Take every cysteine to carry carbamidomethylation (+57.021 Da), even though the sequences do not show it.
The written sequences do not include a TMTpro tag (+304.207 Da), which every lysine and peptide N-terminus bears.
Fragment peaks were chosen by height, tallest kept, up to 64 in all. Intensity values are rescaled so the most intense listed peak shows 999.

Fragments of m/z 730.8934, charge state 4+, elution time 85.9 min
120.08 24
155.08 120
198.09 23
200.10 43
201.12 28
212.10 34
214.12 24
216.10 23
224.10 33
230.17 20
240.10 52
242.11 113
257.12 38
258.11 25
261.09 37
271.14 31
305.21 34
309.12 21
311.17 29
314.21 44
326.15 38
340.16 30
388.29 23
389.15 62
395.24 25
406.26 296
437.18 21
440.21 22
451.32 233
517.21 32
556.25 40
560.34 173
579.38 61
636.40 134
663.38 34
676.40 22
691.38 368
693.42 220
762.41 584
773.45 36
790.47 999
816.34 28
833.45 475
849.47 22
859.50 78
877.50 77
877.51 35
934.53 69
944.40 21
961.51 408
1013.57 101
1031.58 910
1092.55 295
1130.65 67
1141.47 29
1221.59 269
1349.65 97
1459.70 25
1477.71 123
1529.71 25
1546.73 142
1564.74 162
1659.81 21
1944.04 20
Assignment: TPGMAAQMEQQSLLVPGSPGGQK 99%
Mods: only the fixed ones; Calculated monoisotopic mass: 2919.5443 Da; Precursor error: +0.1 ppm; Cleavages seen: 20 of 22; Taxon: Rattus norvegicus; Precursor neutral mass: 2919.544 Da; Order taken from the database: P2-G3
Ion assignments: 790.47 y5 | 1031.58 y8 | 762.41 b5 | 833.45 b6 | 961.51 b7 | 691.38 b4 | 406.26 b1 | 1092.55 b8 | 1221.59 b9 | 451.32 y1 | 693.42 y4 | 560.34 b3 | 1564.74 b12 | 1546.73 b12-H2O | 636.40 y3 | 1477.71 b11 | 155.08 internal-PG | 242.11 internal-PGS | 1013.57 y8-H2O | 1349.65 b10 | 859.50 y6-H2O | 877.50 y6 | 934.53 y7 | 1130.65 y9 | 389.15 internal-QME | 579.38 y2 | 240.10 internal-EQ-H2O | 314.21 internal-SLL | 200.10 internal-AQ | 556.25 internal-PGMAAQ | 257.12 internal-QQ | 261.09 internal-ME | 773.45 y5-NH3 | 305.21 intact tag | 212.10 internal-PGG | 663.38 a4 | 224.10 internal-PGS-H2O | 517.21 internal-QMEQ | 271.14 internal-AAQ | 340.16 internal-PGGQ | 201.12 internal-SL | 258.11 internal-EQ | 1459.70 b11-H2O | 198.09 internal-QS-H2O | 216.10 internal-QS | 676.40 y4-NH3 | 1659.81 b13-H2O

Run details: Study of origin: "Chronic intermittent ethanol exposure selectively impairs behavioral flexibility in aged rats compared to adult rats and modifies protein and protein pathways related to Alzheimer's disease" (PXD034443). Sample origin: Rattus norvegicus. Sample conditions: material: hippocampus; time: young adult (8 weeks old at start); tmt mix: ethanol gavage and water gavage rats; fraction: 6. Cleaved with trypsin. Instrument = Q Exactive HF.